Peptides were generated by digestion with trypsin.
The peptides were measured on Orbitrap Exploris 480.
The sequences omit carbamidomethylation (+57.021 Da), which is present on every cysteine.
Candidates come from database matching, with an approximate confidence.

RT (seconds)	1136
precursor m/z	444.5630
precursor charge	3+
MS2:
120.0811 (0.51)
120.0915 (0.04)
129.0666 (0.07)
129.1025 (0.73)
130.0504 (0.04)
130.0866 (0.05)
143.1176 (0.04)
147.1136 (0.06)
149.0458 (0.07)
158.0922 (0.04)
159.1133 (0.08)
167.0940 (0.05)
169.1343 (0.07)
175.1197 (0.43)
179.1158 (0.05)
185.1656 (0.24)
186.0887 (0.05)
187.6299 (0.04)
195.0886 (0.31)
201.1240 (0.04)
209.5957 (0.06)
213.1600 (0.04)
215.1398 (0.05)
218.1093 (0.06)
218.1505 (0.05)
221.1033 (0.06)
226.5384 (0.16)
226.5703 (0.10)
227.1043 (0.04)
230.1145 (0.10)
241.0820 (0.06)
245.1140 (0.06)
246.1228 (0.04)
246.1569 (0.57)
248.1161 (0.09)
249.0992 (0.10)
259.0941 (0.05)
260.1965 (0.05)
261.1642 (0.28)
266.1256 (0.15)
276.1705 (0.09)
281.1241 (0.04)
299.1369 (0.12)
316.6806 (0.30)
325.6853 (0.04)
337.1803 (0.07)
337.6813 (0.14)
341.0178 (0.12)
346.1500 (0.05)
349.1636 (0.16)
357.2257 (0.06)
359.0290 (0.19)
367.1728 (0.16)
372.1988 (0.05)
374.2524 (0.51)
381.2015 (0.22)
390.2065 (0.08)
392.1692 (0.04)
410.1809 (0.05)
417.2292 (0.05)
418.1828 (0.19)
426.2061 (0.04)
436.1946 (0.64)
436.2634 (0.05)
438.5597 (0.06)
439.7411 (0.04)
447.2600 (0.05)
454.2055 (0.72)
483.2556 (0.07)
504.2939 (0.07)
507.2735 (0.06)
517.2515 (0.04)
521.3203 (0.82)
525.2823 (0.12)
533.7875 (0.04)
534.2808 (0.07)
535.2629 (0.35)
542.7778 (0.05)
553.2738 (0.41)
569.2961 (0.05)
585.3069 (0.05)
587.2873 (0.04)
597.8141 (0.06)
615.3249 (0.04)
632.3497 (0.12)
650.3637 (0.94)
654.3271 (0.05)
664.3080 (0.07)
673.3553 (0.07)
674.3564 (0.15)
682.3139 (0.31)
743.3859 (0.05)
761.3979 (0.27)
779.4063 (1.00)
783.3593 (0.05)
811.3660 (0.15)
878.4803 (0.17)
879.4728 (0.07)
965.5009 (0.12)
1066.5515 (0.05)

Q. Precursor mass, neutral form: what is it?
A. 1330.667 Da. Working: subtract the proton mass 1.00728 from the m/z, then multiply by 3.

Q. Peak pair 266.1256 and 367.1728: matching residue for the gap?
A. The spacing of 101.0472 matches threonine (T), whose residue mass is 101.0477.

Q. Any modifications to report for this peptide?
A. The answer is no.

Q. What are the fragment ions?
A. 175.1197 y1 +R, 246.1569 y2 +A, 374.2524 y3 +K, 187.6299 y3(2+), 521.3203 y4 +F, 261.1642 y4(2+), 650.3637 y5 +E, 325.6853 y5(2+), 779.4063 y6 +E, 390.2065 y6(2+), 878.4803 y7 +V, 439.7411 y7(2+), 965.5009 y8 +S, 483.2556 y8(2+), 1066.5515 y9 +T, 569.2961 y10(2+) +A, 597.8141 y11(2+) +G, 195.0886 b2 +HG, 266.1256 b3 +A, 367.1728 b4 +T, 454.2055 b5 +S, 553.2738 b6 +V, 682.3139 b7 +E, 811.3660 b8 +E, 158.0922 y1-17, 357.2257 y3-17, 179.1158 y3-17(2+), 504.2939 y4-17, 632.3497 y5-18, 316.6806 y5-18(2+), 761.3979 y6-18, 381.2015 y6-18(2+), 248.1161 b3-18, 349.1636 b4-18, 436.1946 b5-18, 535.2629 b6-18, 664.3080 b7-18, 167.0940 a2, 525.2823 a6, 783.3593 a8, 438.5597 p-18(3+), 129.0666 int. GA, 230.1145 int. GAT, 241.0820 int. EE-18, 259.0941 int. EE, 276.1705 int. FK, 120.0811 imm. F

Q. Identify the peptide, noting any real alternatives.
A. HGATSVEEFKAR
Est. probability: 99%
Runners-up: none

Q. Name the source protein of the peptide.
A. Glutamate--tRNA ligase (gltX, H9UAR2), residues 260 to 271.

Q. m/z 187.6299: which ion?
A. m/z 187.6299 corresponds to y3(2+), i.e. the last 3 residues (KAR), charge 2+.

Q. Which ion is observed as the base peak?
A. The m/z 779.4063 peak is y6, meaning the last 6 residues (EEFKAR), charge 1+.

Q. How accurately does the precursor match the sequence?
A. Compared with the calculated m/z (444.5616), the error amounts to +3.2 ppm.